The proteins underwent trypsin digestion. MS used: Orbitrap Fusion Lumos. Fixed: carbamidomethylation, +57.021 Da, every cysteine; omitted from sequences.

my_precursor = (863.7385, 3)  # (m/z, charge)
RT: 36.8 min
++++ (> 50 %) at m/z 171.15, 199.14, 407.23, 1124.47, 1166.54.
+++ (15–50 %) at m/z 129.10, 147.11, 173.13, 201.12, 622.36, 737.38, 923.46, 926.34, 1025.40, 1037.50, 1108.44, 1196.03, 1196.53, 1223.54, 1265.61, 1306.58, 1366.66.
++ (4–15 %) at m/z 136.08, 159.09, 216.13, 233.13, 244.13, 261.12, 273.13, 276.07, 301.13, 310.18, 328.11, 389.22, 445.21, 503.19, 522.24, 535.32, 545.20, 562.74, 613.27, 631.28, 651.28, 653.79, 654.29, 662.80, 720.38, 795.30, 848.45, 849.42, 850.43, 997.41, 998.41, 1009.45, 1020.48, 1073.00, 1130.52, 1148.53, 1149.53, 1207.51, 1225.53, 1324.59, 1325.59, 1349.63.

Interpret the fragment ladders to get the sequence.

Precursor: m/z 863.7385; charge: 3+; neutral mass: 2588.194 Da.

Starting from water plus a proton (19.018), the y series reads from the C-terminus:
y1 147.11: +128.09 = K
y2 310.18: +163.07 = Y
y3 407.23: +97.05 = P
y4 535.32: +128.09 = K
y5 622.36: +87.04 = S
y6 737.38: +115.02 = D
y7 923.46: +186.08 = W
y8 1037.50: +114.04 = N
y9 1166.54: +129.04 = E
y10 1265.61: +99.07 = V
y11 1366.66: +101.05 = T
Remainder from the last y ion to MH+: 1222.54 = a gap (residues unknown)

b series, read from the N-terminus, beginning at a proton (1.007):
b2 199.14: +198.13 = maybe V + V
b4 445.21: +246.07 = tentatively D + M, order unknown
b6 720.38: +275.17 = tentatively F + K, order unknown
b7 849.42: +129.04 = E
b8 1009.45: +160.03 = C(+57.02)
b9 1124.47: +115.02 = D
b10 1223.54: +99.07 = V
b11 1324.59: +101.05 = T

Combined: [198.13][246.07][275.17]ECDVTVENWDSKPYK. These steps give only the mass of each gap.

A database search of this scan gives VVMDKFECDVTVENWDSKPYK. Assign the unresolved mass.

The gap of 198.13 is VV, calculated 198.137.
The gap of 246.07 is MD, calculated 246.067.
The gap of 275.17 is KF, calculated 275.163.
Calculated mass 2588.193 Da; observed 2588.194 Da.

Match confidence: 99%
What each peak is:
- y1-18, 129.10
- imm Y, 136.08
- y1, 147.11
- imm W, 159.09
- a2, 171.15
- int(VT-28), 173.13
- b2, 199.14
- int(VT), 201.12
- int(SK), 216.13
- int(PY-28), 233.13
- int(DK), 244.13
- int(PY), 261.12
- int(NW-28), 273.13
- int(CD), 276.07
- int(NW), 301.13
- y2, 310.18
- y3-18, 389.22
- y3, 407.23
- b4, 445.21
- int(NWDS), 503.19
- int(MDKF), 522.24
- y4, 535.32
- int(ENWD), 545.20
- b9^2+, 562.74
- y5, 622.36
- b11-18^2+, 653.79
- b11-18^2+ isotope, 654.29
- b11^2+, 662.80
- b6, 720.38
- y6, 737.38
- b7, 849.42
- y7, 923.46
- b8, 1009.45
- y8-17, 1020.48
- y8, 1037.50
- y17^2+, 1073.00
- b9, 1124.47
- y18^2+, 1130.52
- y9-18, 1148.53
- y9-17, 1149.53
- y9, 1166.54
- y19^2+, 1196.03
- y19^2+ isotope, 1196.53
- b10, 1223.54
- y10, 1265.61
- b11-18, 1306.58
- b11, 1324.59
- b11 isotope, 1325.59
- y11-17, 1349.63
- y11, 1366.66